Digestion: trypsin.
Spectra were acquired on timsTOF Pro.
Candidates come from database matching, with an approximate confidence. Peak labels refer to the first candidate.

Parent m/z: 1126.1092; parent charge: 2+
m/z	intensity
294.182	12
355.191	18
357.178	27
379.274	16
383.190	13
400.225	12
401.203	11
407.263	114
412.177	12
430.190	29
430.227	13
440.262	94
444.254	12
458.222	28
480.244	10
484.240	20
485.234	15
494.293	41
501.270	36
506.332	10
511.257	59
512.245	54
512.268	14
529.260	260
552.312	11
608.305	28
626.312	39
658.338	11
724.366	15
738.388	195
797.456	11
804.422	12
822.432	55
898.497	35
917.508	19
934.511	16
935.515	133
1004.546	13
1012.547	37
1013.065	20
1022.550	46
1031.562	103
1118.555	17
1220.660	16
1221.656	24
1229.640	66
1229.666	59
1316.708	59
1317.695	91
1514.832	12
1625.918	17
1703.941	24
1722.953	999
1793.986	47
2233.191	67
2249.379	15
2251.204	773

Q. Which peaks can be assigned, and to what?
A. 294.182 PPV internal | 357.178 b3+ | 383.190 SPTP internal | 407.263 PPVI internal | 430.190 EQTA internal | 430.227 a4+ | 440.262 y4+ | 458.222 b4+ | 494.293 PPVIS internal | 511.257 b5-H2O+ | 529.260 b5+ | 608.305 b6-H2O+ | 626.312 b6+ | 738.388 y7+ | 804.422 b8-H2O+ | 822.432 b8+ | 917.508 b9-H2O+ | 934.511 y9+ | 935.515 b9+ | 1004.546 b10-H2O+ | 1022.550 b10+ | 1031.562 y10+ | 1220.660 b12+ | 1221.656 b12+ isotope | 1229.666 y12+ | 1316.708 y13+ | 1317.695 b13+ | 1625.918 y16+ | 1722.953 y17+ | 1793.986 y18+ | 2251.204 precursor+

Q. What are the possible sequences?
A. VEQTAPPVISPTPPVPSNPPAR
How sure: very strong, 99%

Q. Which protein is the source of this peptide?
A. TonB1 protein (tonB1, A0A0H3C912), residues 122 to 143.

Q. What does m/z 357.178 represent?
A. The signal at m/z 357.178 corresponds to b3+, namely the first 3 residues (VEQ), charge 1+.

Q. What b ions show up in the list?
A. b3, b4, b5, b6, b8, b9, b10, b12 and b13.

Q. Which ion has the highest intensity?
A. That's y17+ at m/z 1722.953, in other words the last 17 residues (PPVISPTPPVPSNPPAR), charge 1+.